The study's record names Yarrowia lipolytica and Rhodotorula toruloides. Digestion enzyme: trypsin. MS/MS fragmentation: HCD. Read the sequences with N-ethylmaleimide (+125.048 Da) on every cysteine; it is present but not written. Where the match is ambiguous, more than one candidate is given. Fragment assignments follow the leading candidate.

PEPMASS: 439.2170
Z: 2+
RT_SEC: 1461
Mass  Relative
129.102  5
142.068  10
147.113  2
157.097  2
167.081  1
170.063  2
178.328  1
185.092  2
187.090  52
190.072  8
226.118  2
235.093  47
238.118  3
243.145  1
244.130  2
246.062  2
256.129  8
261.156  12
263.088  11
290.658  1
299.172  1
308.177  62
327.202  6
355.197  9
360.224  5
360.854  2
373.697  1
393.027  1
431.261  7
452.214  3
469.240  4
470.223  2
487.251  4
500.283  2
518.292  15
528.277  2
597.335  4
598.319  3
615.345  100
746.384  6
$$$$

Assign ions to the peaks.
y1 147.113; y2 261.156; y3 360.224; y4 431.261; y5 518.292; y6 615.345; y6^2+ 308.177; y7 746.384; y7^2+ 373.697; b2 263.088; y1-H2O 129.102; y2-H2O 243.145; y2-NH3 244.130; y5-H2O 500.283; y6-H2O 597.335; y6-NH3 598.319; y6-H2O^2+ 299.172; a2 235.093; int. PS-CO 157.097; int. PS-H2O 167.081; int. PS 185.092; int. PSA-H2O 238.118; int. PSA 256.129; int. PSAV 355.197; int. PSAVN 469.240

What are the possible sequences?
MMPSAVNK (high, 99%)

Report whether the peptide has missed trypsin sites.
Zero.

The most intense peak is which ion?
Peak m/z 615.345 -> y6: the last 6 residues (PSAVNK), charge 1+.

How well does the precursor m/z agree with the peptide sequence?
Taking 439.2171 as the calculated m/z, the error equals -0.3 ppm.

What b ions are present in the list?
b2.